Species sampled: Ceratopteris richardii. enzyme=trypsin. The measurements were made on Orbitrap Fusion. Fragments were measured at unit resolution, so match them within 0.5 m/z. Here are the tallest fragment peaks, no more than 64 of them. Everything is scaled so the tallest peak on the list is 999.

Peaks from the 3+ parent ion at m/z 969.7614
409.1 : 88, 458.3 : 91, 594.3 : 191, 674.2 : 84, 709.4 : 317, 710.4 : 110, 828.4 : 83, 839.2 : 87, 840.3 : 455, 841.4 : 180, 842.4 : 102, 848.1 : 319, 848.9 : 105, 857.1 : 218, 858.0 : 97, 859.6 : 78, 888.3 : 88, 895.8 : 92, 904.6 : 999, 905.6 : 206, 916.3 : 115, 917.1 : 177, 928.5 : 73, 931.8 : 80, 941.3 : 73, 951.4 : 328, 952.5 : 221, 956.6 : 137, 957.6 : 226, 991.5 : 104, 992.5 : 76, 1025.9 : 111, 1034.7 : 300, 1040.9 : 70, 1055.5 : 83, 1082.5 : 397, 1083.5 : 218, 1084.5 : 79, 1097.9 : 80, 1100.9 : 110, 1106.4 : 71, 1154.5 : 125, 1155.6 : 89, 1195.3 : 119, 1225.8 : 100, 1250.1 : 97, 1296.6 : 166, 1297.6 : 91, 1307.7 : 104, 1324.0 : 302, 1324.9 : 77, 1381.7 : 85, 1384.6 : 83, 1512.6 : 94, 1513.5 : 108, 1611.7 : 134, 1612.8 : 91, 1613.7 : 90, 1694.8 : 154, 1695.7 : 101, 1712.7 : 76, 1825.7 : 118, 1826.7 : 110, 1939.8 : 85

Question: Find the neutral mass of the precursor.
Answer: 2906.262 Da, calculated as (m/z − 1.00728) × 3.

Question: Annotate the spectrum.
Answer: y3+ +FDK = 409.1 | y5+ +GQ = 594.3 | y6+ +D = 709.4 | y7+ +M = 840.3 | y9+ +LE = 1082.5 | y11+ +TI = 1296.6 | y17++ = 1040.9 | y21++ = 1225.8 | b3+ +FFY = 458.3 | b7+ = 828.4 | b8+ +Y = 991.5 | b9+ +Y = 1154.5 | b12+ +DNE = 1512.6 | b13+ +V = 1611.7 | b14+ +T = 1712.7 | b14++ = 857.1 | b15+ +I = 1825.7 | b17++ +LE = 1034.7 | b21++ = 1250.1 | b22++ +F = 1324.0 | y8-H2O+ = 951.4 | b14-H2O+ = 1694.8 | b14-H2O++ = 848.1 | b15-H2O++ = 904.6 | y6+ iso1 = 710.4 | y7+ iso1 = 841.4 | y8-H2O+ iso1 = 952.5 | b8+ iso1 = 992.5 | y9+ iso1 = 1083.5 | b9+ iso1 = 1155.6 | y11+ iso1 = 1297.6 | b12+ iso1 = 1513.5 | b13+ iso1 = 1612.8 | b14-H2O+ iso1 = 1695.7 | b15+ iso1 = 1826.7

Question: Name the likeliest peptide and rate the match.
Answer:
* FFYGPDTYYDNEVTILEMDGQFDK	confident

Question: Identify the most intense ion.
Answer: At m/z 904.6: b15-H2O++, corresponding to the first 15 residues (FFYGPDTYYDNEVTI), charge 2+ after loss of water.